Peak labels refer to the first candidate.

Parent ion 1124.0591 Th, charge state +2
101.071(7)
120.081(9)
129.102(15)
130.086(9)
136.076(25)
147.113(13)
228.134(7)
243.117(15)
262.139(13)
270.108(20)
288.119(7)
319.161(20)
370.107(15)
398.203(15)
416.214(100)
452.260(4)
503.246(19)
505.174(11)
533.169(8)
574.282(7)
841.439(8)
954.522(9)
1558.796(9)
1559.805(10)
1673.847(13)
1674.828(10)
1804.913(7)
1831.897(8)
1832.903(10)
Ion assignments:
147.113,y1
262.139,y2
319.161,y3
416.214,y4
503.246,y5
574.282,y6
841.439,b7
954.522,b8
1558.796,b13
1673.847,b14
1831.897,b16
129.102,y1-H2O
130.086,y1-NH3
398.203,y4-H2O
270.108,PGD internal
101.071,Imm-Q
120.081,Imm-F
1559.805,b13+i
1832.903,b16+i
Sequences that fit: {"DEVREVLLQTFLDDASPGDK": 0.90}
Mods: none
Formula: C97H155N25O36
Monoisotopic mass: 2246.1067 Da
Error: -1.3 ppm
Intensity explained: 74%
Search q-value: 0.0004
From protein: Apolipoprotein B (APOB, A0A3Q2HRX3)
Location: 533-552
Species: Equus caballus
Neutral mass: 2246.104 Da
Order taken from the database: D1-L7, Q9-D13

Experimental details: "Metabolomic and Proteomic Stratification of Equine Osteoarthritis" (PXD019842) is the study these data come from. Sample: Equus caballus. Recorded for this sample: material: synovial fluid; extract: ProteoMiner depleted. Proteolysis: trypsin. The mass spectrometer used for acquisition was Q Exactive.